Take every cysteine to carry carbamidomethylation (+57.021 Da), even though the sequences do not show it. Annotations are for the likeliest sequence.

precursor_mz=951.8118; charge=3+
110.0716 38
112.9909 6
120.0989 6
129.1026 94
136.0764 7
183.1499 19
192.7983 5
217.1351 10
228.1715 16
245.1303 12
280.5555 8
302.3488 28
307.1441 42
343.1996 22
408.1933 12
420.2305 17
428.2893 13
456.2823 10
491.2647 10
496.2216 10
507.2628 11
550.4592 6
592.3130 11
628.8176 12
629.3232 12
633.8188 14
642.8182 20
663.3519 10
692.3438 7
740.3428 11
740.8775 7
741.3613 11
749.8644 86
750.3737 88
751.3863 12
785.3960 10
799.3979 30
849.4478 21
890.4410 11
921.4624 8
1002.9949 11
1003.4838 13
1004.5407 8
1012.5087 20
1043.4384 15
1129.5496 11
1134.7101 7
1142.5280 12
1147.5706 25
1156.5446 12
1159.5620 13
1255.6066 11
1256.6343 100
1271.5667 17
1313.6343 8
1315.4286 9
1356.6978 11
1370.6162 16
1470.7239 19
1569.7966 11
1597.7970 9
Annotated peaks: 307.1441 y2 +CK; 420.2305 y3 +L; 491.2647 y4 +A; 592.3130 y5 +T; 663.3519 y6 +A; 750.3737 y7 +S; 849.4478 y8 +V; 1012.5087 y9 +Y; 1256.6343 y11 +PF; 628.8176 y11 2+; 1470.7239 y13 +DV; 1569.7966 y14 +V; 785.3960 y14 2+; 1313.6343 y24 2+; 228.1715 b2 +KV; 343.1996 b3 +D; 456.2823 b4 +I; 890.4410 b8; 1147.5706 b11 +LGS; 642.8182 b12 2+ +H; 692.3438 b13 2+ +V; 749.8644 b14 2+ +D; 1597.7970 b15 +V; 799.3979 b15 2+; 921.4624 b17 2+ +PF; 1002.9949 b18 2+ +Y; 129.1026 y1-H2O; 1129.5496 b11-H2O; 633.8188 b12-H2O 2+; 741.3613 b14-NH3 2+; 428.2893 a4; 217.1351 internal-ML-CO; 245.1303 internal-ML; 408.1933 internal-PFY; 507.2628 internal-VPFY; 110.0716 H immonium; 136.0764 Y immonium; 629.3232 y11 2+ isotope
Possible peptides:
- KVDISTDMLGSHVDVPFYVSATALCK	99%
PTMs: only the fixed ones
Theoretical neutral mass: 2852.4089 Da
Explained intensity: 77%
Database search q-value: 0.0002
Protein: L-lactate dehydrogenase (cytochrome) (CYB2, P00175)

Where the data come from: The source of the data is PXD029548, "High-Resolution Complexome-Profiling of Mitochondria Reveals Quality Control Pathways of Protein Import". Organism: Saccharomyces cerevisiae. Sample conditions: material: isolated mitochondria; extract: digitonin-solubilised protein complexes, blue native gel slice; fraction: gel slice 113. Cleaved with trypsin. Instrument = Orbitrap Exploris 480.